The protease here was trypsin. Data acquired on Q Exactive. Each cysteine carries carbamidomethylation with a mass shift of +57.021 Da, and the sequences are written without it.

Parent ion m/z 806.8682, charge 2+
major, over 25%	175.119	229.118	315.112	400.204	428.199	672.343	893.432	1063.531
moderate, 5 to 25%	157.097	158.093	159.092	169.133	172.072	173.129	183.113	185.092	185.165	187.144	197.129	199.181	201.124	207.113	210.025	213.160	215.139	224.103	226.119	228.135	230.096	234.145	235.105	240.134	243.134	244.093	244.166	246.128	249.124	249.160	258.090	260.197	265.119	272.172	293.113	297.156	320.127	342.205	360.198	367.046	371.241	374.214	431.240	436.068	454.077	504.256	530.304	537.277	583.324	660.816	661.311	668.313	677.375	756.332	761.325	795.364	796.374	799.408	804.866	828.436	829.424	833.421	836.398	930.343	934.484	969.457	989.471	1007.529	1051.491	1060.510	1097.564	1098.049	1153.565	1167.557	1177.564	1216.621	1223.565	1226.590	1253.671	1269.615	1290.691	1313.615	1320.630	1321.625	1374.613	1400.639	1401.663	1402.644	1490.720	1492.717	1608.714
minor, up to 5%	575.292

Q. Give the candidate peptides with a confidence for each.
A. YEPCGLPQMYAQR (confident, 99%)

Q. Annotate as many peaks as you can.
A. 893.432: y7 | 175.119: y1 | 1063.531: y9 | 315.112: internal PCG | 428.199: internal PCGL | 1321.625: y11 M+1 | 265.119: a2 | 1320.630: y11 | 1223.565: y10 | 660.816: y11++ | 293.113: b2 | 796.374: y6 | 989.471: y8-NH3 | 668.313: y5 | 374.214: y3 | 537.277: y4 | 158.093: y1-NH3

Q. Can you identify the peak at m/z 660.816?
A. At m/z 660.816 the ion is y11++, which denotes the last 11 residues (PCGLPQMYAQR), charge 2+.

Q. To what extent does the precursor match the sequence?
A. With a calculated m/z of 806.8660, the error comes to +2.8 ppm.

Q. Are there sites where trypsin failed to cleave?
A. The peptide contains none.

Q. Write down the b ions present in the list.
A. b2.